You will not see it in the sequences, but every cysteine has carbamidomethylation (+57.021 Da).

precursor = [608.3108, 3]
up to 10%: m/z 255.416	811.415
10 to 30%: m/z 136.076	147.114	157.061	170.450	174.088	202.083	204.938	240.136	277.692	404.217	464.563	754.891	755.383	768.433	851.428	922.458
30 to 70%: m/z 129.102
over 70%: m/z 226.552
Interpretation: NSLTDEKLAGKFDAADK (90%)
PTMs: none | Elemental formula: C78H127N21O29 | Calculated monoisotopic mass: 1821.9109 Da | Explained intensity: 42% | Bonds covered: 6 of 16 | Order not shown by the fragments: N1-S2, T4-L8, G10-D13, A14-D16
Fragment assignments: 129.10 y1-H2O, 147.11 y1, 174.09 a2, 202.08 b2, 404.22 y4, 754.89 y14 2+, 811.42 y15 2+, 851.43 y8, 922.46 y9

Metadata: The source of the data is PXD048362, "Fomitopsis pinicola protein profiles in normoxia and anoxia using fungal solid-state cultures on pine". Sample source (organism): Fomitopsis pinicola. Shotgun proteomics compared the brown-rot fungus Fomitopsis pinicola grown in solid-state culture on pine wood under normoxia (air) and anoxia (nitrogen). The aim was to characterise the molecular changes, including wood-degrading enzymes, induced by each atmosphere. The enzyme used for digestion was trypsin. MS instrument: Orbitrap Exploris 480.